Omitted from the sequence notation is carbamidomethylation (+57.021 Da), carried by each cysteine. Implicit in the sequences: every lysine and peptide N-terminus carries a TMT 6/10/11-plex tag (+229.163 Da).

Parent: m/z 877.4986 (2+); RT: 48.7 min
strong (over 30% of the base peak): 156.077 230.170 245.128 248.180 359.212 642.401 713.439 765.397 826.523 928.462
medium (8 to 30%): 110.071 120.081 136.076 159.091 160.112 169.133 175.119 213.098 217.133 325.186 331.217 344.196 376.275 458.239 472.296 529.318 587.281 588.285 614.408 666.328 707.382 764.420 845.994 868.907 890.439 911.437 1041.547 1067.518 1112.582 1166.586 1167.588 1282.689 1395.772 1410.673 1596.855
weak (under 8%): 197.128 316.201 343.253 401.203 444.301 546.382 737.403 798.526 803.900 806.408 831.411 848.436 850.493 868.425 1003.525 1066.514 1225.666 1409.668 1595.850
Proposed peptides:
1. ELGLALPPTGWGSAR: almost certain
PTMs: only the fixed ones
Explained intensity: 50%
Bonds covered: 8 of 14
Source protein: Adenylosuccinate lyase (DQK91_02565, A0A6P1ZM09)
Protein's organism: Oceanidesulfovibrio marinus
Ion assignments: 159.09: W immonium | 175.12: y1 | 230.17: tag ion | 331.22: a1 | 359.21: b1 | 444.30: a2 | 472.30: b2 | 529.32: b3 | 614.41: a4 | 642.40: b4 | 713.44: b5 | 798.53: a6 | 826.52: b6 | 831.41: y8 | 911.44: y9-NH3 | 928.46: y9 | 1041.55: y10 | 1112.58: y11 | 1225.67: y12 | 1282.69: y13 | 1395.77: y14

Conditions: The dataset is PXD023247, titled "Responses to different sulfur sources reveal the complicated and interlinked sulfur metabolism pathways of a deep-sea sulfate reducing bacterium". Sample from Oceanidesulfovibrio marinus. Sample conditions: run type: fraction series; strain: CS1; material: cells. The protease here was trypsin. These are HCD spectra acquired on Q Exactive Plus.